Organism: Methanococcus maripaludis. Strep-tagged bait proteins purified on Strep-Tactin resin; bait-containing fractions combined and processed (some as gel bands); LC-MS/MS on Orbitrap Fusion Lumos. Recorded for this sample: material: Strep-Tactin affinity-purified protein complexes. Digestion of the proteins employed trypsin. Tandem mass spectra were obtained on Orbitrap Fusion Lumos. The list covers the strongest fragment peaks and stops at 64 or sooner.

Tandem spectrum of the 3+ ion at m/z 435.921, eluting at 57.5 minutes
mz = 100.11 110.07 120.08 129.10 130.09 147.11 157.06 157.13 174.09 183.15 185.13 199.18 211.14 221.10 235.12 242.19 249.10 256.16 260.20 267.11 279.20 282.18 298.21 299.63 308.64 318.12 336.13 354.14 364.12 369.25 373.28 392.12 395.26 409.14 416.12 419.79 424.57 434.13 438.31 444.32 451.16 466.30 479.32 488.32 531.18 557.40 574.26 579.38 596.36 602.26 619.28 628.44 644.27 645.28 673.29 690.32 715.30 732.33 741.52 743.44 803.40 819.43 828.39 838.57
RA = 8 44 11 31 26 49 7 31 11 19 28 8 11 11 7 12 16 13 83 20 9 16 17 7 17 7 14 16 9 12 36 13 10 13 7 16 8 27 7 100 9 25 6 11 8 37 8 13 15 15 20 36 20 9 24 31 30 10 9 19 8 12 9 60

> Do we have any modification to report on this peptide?
No reportable modification.

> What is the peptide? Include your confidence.
NSEHPLALAILK, probability 0.99

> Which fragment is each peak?
444.32	y4
260.20	y2
838.57	y8
147.11	y1
110.07	Imm-H
557.40	y5
373.28	y3
628.44	y6
157.13	LA-CO internal
129.10	y1-H2O
185.13	LA internal
130.09	y1-NH3
466.30	PLALA internal
267.11	EH internal
183.15	PL-CO internal
298.21	LAL internal
354.14	SEH internal
282.18	PLA internal
419.79	y8++
249.10	EH-H2O internal
596.36	y11++
336.13	SEH-H2O internal
256.16	ALA internal
579.38	PLALAI internal
369.25	LALA internal
242.19	y2-H2O
211.14	PL internal
488.32	y9++
174.09	a2
732.33	b7-NH3
395.26	PLAL internal
741.52	y7
451.16	b4-NH3
279.20	y5++
235.12	HP internal

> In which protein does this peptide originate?
Cu+-exporting ATPase (HNP85_000873, A0A8T4H2C6), residues 443 to 454 (not unique: other genes encoding it, 11).